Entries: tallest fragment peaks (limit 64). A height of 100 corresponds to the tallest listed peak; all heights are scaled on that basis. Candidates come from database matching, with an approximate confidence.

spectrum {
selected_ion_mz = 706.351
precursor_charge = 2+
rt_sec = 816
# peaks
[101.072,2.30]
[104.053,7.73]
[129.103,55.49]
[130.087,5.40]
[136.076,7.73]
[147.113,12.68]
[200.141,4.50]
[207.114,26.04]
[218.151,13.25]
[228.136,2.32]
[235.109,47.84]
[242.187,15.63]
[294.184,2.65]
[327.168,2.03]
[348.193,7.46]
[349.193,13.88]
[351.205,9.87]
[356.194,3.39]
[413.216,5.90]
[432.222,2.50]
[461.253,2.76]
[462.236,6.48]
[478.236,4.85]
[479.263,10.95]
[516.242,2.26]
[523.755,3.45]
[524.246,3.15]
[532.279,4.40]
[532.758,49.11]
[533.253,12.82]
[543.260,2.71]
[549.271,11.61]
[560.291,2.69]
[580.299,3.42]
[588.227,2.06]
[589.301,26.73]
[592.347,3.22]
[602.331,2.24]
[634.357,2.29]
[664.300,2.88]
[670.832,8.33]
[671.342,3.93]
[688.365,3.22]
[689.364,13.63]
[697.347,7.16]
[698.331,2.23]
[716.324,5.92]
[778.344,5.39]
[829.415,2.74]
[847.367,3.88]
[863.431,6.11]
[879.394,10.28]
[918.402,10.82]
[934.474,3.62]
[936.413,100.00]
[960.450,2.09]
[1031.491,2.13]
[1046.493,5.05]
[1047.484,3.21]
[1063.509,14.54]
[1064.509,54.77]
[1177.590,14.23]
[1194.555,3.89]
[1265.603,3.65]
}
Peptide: AYIKGTNDAEMAK (confidence 99%)
Formula: C60H98N16O21S; Calculated mass: 1410.6813 Da; Share of listed intensity explained: 82%; Backbone bonds with an ion: 12 of 12; Termini: one end was not made by the enzyme
Interpreted peaks: 147.113 is y1 +K, 218.151 is y2 +A, 349.193 is y3 +M, 478.236 is y4 +E, 549.271 is y5 +A, 664.300 is y6 +D, 778.344 is y7 +N, 879.394 is y8 +T, 936.413 is y9 +G, 1064.509 is y10 +K, 532.758 is y10++, 1177.590 is y11 +I, 589.301 is y11++, 670.832 is y12++ +Y, 235.109 is b2 +AY, 348.193 is b3 +I, 634.357 is b6 +KGT, 863.431 is b8 +ND, 432.222 is b8++, 934.474 is b9 +A, 1063.509 is b10 +E, 1194.555 is b11 +M, 129.103 is y1-H2O, 130.087 is y1-NH3, 200.141 is y2-H2O, 918.402 is y9-H2O, 1047.484 is y10-NH3, 523.755 is y10-H2O++, 524.246 is y10-NH3++, 580.299 is y11-H2O++, 1046.493 is b10-NH3, 207.114 is a2, 697.347 is p-H2O++, 242.187 is int IK, 104.053 is Imm-M, 136.076 is Imm-Y

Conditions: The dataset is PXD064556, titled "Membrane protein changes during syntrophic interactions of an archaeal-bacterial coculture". The study covers Nitratidesulfovibrio vulgaris str. Hildenborough and Methanococcus maripaludis S2. Sample conditions: material: whole cells; medium: CCMA medium, anaerobic, 37 °C; time: stationary phase. Protease: trypsin. Fragmentation was carried out by HCD, with Orbitrap Exploris 480 as the instrument.